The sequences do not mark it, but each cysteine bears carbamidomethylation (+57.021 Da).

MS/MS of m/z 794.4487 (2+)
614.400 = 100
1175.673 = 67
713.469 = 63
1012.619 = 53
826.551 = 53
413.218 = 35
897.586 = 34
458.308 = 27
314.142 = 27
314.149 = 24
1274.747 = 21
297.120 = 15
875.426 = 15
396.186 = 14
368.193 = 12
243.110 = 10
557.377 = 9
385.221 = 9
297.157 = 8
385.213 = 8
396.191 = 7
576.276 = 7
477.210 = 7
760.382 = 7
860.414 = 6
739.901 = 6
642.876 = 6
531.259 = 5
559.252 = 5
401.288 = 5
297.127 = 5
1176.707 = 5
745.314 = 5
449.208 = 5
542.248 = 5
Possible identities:
#1 GNAAVYDALVGVGLLR - 0.98
Modified residues: none | Chemical formula: C71H118N20O21 | Calculated mass: 1586.8780 Da | Precursor error: +3.0 ppm | Explained intensity: 83% | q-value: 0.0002
Peak assignments: y6 (614.400); y11 (1175.673); y7 (713.469); y10 (1012.619); y8 (826.551); b5 (413.218); y9 (897.586); y4 (458.308); b4 (314.149); y12 (1274.747); b4-NH3 (297.120); b9 (875.426); b5-NH3 (396.186); b3 (243.110); y5 (557.377); a5 (385.221); b6 (576.276); b6-NH3 (559.252); y3 (401.288); b8-NH3 (745.314)

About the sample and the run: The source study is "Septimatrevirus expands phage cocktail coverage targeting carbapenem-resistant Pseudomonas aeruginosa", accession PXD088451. The peptides result from digestion with trypsin. MS used: timsTOF HT.